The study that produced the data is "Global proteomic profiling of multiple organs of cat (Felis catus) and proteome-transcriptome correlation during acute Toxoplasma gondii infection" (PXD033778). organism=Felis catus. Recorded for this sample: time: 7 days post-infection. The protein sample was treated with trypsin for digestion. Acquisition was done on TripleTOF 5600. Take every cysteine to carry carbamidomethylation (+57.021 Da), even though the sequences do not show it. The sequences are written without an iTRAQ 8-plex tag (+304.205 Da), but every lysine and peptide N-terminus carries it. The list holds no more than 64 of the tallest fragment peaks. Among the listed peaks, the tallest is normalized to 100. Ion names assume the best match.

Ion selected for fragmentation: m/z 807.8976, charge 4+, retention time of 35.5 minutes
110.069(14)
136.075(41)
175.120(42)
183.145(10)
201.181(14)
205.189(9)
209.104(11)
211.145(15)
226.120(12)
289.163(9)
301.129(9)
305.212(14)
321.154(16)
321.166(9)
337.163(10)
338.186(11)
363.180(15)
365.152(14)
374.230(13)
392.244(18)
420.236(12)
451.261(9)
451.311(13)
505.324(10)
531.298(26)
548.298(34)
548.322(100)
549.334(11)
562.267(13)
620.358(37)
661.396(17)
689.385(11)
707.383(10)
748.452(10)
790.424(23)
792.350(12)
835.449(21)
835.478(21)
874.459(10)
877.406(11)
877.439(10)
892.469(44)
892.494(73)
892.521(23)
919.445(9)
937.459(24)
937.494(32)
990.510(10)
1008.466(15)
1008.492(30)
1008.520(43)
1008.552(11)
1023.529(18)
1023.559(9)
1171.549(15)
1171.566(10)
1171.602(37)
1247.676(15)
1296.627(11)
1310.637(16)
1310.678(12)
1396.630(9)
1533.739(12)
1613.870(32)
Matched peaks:
m/z 110.069: imm. H
m/z 136.075: imm. Y
m/z 175.120: y1
m/z 209.104: internal-HA
m/z 211.145: internal-IP
m/z 226.120: internal-PQ
m/z 305.212: intact tag
m/z 321.154: y2-17
m/z 337.163: internal-QHA
m/z 338.186: y2
m/z 363.180: internal-PQH
m/z 392.244: b1
m/z 451.261: y3
m/z 505.324: b2
m/z 531.298: y4-17
m/z 548.322: y4
m/z 620.358: b3
m/z 661.396: y5
m/z 689.385: b4-18
m/z 707.383: b4
m/z 790.424: b5-18
m/z 835.478: y7
m/z 892.494: y8
m/z 937.494: b6
m/z 990.510: b7-18
m/z 1008.520: b7
m/z 1023.529: y9
m/z 1171.566: b8
m/z 1296.627: y12
m/z 1533.739: b11
Ranked matches:
1) SLDSTEAYPQHAQSLDGTMGSSIPLYR: secure
Modified residues: only the fixed ones
Theoretical neutral mass: 3227.5712 Da
Explained intensity: 56%
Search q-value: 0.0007
Protein: Sorbin and SH3 domain containing 2 (SORBS2, A0ABI7X4B2)
Residues: 333-359
Species: Felis catus
Residues whose order the peaks leave open: T5-E6, P9-H11, A12-L15, D16-T18